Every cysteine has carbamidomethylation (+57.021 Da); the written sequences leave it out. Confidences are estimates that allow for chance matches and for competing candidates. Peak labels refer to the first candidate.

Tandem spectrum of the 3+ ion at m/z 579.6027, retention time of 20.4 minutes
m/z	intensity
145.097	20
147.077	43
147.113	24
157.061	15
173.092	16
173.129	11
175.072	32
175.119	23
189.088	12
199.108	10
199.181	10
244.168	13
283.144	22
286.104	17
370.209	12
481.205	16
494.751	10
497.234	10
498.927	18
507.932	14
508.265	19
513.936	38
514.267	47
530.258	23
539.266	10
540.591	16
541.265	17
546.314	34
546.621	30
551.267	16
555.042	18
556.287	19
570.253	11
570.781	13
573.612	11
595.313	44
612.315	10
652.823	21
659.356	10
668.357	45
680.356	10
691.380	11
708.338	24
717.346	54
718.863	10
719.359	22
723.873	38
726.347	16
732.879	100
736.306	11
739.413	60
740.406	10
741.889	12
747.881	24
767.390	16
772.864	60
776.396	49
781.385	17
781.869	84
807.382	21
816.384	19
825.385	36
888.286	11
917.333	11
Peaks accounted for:
- 739.413: y7
- 370.209: y7++
- 595.313: y10++ +LRT(ph)
- 652.823: y11++ +D
- 717.346: y12++ +E
- 781.869: y13++ +E
- 825.385: y14++ +S
- 175.072: b2 +SS
- 772.864: b13++
- 816.384: b14++ +S
- 530.258: y9-NH3++
- 668.357: y12-H3PO4++
- 708.338: y12-H2O++
- 732.879: y13-H3PO4++
- 776.396: y14-H3PO4++
- 157.061: b2-H2O
- 286.104: b3-H2O
- 723.873: b13-H3PO4++
- 767.390: b14-H3PO4++
- 807.382: b14-H2O++
- 147.077: a2
- 514.267: int. EDLR
Candidate: SSEEDLRT(ph)PPRPVSS
Est. probability: 99%
Formula: C68H114N21O30P
Calculated monoisotopic mass: 1735.7778 Da
Backbone bonds with an ion: 8 of 14
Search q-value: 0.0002
Residues the ladder does not order: L6-T8, P9-V13

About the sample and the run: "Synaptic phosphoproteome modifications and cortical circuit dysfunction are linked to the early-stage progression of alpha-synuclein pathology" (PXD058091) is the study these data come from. Sample origin: Mus musculus. The sample: strain: C57; material: sensorimotor cortex homogenate; treatment: alpha-synuclein preformed fibrils; time: 3 months post-injection; extract: phosphopeptide enrichment (PolyMAC). Digestion protease: trypsin. Acquisition: HCD on Orbitrap Fusion Lumos.